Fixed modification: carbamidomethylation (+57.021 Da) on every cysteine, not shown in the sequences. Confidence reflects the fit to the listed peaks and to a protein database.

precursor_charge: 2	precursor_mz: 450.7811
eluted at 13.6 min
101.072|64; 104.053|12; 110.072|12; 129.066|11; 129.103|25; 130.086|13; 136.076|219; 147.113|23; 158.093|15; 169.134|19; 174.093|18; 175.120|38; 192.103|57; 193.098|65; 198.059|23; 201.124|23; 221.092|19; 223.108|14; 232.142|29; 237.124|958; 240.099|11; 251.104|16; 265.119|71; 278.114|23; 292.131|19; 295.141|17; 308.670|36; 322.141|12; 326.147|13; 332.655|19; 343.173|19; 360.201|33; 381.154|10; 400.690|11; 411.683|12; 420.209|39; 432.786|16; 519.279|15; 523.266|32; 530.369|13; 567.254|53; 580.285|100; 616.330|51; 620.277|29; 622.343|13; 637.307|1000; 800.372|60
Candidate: QELAAIKK, 40%
Precursor neutral mass: 899.548 Da
Interpreted peaks:
y1+	147.113
y5+	530.369
y1-H2O+	129.103
y1-NH3+	130.086
b2-H2O+	240.099
a1+	101.072

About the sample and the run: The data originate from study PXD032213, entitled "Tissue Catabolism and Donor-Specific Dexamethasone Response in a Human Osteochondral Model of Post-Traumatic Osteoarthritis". Taxonomy: Homo sapiens. Experimental condition: material: articular cartilage; clinical group: normal (Collins grade 0-1); treatment: no treatment; time: 21 days culture; medium: low-glucose phenol red-free DMEM. Protease used: trypsin. Acquisition: HCD on Q Exactive HF-X.